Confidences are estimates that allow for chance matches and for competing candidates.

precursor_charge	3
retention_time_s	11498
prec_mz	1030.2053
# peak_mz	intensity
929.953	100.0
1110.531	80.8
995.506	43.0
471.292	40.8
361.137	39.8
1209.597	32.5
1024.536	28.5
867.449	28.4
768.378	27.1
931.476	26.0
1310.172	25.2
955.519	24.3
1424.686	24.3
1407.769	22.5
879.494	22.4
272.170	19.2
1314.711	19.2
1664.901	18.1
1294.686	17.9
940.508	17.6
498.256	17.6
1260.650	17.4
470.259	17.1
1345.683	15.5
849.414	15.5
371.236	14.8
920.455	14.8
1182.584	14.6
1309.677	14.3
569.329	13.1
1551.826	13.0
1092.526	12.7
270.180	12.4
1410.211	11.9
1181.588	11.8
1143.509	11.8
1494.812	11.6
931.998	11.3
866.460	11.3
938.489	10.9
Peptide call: GLLEAVTDRPELLSGLNTVDGAVC[+57.0215]HPGVAK (90%)
PTMs: carbamidomethylation on C24
Mass error: -2.7 ppm
Intensity explained: 56%
Backbone bonds with an ion: 13 of 29
Stretches of unproven order: G1-R9, P10-L12, N17-T18, C24-H25, P26-K30
Ion assignments: 471.292 is y5, 498.256 is y10^2, 768.378 is y7, 867.449 is y8, 931.998 is b18-17^2, 938.489 is y9, 940.508 is b18^2, 955.519 is b9, 995.506 is y10, 1024.536 is p-17^3, 1092.526 is y11-18, 1110.531 is y11, 1209.597 is y12, 1294.686 is b12, 1309.677 is b25^2, 1310.172 is b25^2 isotope, 1407.769 is b13, 1424.686 is y14, 1494.812 is b14, 1551.826 is b15, 1664.901 is b16

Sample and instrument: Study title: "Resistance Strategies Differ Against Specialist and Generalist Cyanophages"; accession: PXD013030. Proteins were cut into peptides with trypsin. These are HCD spectra acquired on Q Exactive.